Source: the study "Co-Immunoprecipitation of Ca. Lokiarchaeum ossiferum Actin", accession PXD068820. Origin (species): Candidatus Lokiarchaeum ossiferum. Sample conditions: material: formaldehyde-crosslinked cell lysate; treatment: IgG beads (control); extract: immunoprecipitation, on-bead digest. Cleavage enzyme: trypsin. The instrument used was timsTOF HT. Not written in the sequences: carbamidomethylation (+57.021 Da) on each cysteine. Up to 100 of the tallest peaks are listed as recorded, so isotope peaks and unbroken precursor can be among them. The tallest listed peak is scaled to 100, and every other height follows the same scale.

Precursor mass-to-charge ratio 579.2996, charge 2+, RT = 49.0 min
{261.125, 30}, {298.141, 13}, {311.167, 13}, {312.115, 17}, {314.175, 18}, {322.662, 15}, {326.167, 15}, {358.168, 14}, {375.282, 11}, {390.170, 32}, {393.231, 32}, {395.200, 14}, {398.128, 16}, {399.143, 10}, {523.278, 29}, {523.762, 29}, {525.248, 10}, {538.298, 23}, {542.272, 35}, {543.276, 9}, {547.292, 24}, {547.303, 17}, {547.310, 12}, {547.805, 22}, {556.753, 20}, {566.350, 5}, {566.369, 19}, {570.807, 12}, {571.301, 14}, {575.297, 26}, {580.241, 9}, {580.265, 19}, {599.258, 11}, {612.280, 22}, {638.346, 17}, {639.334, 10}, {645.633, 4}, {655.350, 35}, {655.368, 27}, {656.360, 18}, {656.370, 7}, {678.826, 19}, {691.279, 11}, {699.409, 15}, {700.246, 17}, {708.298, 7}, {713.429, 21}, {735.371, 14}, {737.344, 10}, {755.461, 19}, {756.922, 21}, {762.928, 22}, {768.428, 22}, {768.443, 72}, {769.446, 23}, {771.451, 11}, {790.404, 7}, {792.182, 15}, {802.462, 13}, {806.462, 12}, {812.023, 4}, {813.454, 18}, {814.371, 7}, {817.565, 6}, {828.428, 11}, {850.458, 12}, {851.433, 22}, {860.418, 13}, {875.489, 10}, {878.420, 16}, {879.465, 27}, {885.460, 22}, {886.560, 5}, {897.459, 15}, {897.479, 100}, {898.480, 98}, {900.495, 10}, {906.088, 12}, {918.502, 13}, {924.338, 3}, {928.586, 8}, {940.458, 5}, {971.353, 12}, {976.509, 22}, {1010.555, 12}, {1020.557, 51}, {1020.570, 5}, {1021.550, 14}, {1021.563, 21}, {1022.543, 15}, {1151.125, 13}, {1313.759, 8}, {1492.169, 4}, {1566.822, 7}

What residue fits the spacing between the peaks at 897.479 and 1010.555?
The gap is 113.076, which matches leucine or isoleucine (L/I), residue mass 113.084.

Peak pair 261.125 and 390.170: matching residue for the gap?
Measured gap 129.045 versus residue mass 129.043: a match to glutamate (E).

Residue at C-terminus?
That is arginine (R).

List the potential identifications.
M(+15.99)IEIIFYGR
Confidence: 0.99
Lower-ranked matches: none

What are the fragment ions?
y3	395.200
y4	542.272
y5	655.350
y6	768.443
y7	897.479
y8	1010.555
b2	261.125
b3	390.170
y4-NH3	525.248
y7-H2O	879.465
b3-CH4SO	326.167
b6-CH4SO	699.409
prec-CH4SO++	547.303
y4 M+1	543.276
prec-CH4SO++ M+1	547.805
y6 M+1	769.446
y7 M+1	898.480